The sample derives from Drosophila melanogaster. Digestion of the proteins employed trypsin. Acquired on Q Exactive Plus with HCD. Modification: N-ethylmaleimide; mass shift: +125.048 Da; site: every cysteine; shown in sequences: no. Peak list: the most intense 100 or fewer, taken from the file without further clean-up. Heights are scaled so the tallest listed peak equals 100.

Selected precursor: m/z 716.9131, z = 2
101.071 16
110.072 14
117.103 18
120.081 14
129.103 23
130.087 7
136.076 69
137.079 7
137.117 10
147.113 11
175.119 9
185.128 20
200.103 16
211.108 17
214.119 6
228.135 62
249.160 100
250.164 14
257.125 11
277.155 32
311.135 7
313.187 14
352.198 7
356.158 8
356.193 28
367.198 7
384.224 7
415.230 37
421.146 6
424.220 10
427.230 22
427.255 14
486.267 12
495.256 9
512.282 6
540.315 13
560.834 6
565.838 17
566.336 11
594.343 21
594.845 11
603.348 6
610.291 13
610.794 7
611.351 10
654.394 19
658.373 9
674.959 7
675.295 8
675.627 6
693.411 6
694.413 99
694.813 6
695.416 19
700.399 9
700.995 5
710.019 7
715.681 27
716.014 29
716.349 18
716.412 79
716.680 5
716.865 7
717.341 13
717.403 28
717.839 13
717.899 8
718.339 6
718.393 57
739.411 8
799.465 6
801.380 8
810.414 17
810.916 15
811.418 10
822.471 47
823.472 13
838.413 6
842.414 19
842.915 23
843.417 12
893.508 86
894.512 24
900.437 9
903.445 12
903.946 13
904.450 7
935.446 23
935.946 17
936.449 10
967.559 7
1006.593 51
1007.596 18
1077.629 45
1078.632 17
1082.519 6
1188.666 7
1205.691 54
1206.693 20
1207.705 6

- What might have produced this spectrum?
  VQQALAQPAVLER(+10.01) - 0.99

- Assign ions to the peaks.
  y6 at 694.413; y8 at 893.508; b2 at 228.135; y11 at 1205.691; y9 at 1006.593; y7 at 822.471; y10 at 1077.629; b3 at 356.193; y8 isotope at 894.512; b4 at 427.230; y11-H2O++ at 594.343; y11 isotope at 1206.693; y1 at 185.128; y6 isotope at 695.416; y9 isotope at 1007.596; b2-NH3 at 211.108; y10 isotope at 1078.632; imm. Q at 101.071; int QA at 200.103; y3 at 427.255; int QAL at 313.187; b5 at 540.315; y7 isotope at 823.472; int QQ at 257.125; y11-H2O++ isotope at 594.845; b6 at 611.351; y12-H2O++ at 658.373; b7 at 739.411; y11-NH3 at 1188.666; int QALA at 384.224; y11 2nd isotope at 1207.705; y11++ at 603.348

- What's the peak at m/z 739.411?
  The signal at m/z 739.411 corresponds to b7, namely the first 7 residues (VQQALAQ), charge 1+.

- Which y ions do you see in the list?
  y1, y3, y6, y7, y8, y9, y10 and y11.

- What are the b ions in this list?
  b2, b3, b4, b5, b6 and b7.

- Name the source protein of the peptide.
  Glutathione synthetase (Gss2, Q86B44), residues 386 to 398 (other genes whose proteins hold it: 2).